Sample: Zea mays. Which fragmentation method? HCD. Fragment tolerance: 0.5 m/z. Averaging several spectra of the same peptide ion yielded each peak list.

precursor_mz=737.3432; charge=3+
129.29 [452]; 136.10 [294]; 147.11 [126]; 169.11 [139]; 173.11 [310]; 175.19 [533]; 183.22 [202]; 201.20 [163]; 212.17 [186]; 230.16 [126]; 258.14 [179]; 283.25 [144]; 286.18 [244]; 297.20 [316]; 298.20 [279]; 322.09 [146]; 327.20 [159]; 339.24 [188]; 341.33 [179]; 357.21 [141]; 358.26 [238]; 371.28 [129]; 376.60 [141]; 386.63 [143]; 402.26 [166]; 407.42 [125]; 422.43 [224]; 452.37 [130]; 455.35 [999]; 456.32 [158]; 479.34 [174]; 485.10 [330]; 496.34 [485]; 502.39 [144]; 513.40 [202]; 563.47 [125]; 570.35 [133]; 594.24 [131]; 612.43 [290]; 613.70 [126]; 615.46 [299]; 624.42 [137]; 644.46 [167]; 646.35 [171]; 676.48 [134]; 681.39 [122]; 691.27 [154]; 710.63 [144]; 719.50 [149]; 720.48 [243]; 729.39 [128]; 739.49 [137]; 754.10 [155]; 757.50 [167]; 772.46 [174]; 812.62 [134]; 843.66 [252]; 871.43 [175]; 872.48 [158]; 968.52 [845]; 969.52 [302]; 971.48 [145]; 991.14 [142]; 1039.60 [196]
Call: TVPC(+57.02)GSPLC(+57.02)AQAPNAAC(+57.02)PPGGK
Probability: 0.99
Modifications: carbamidomethylation on C4, carbamidomethylation on C9 and carbamidomethylation on C17 | Elemental formula: C91H148N28O30S3 | Explained intensity: 34% | Bonds covered: 9 of 21 | Stretches of unproven order: T1-V2, P3-Q11, P19-G21
Assignments:
  147.11 y1
  173.11 a2
  183.22 b2-H2O
  201.20 b2
  358.26 y4
  455.35 y5
  456.32 y5 isotope
  485.10 y10^2
  615.46 y6
  681.39 b7-H2O
  754.10 b15-H2O^2
  757.50 y8
  871.43 y9
  968.52 y10
  969.52 y10 isotope
  1039.60 y11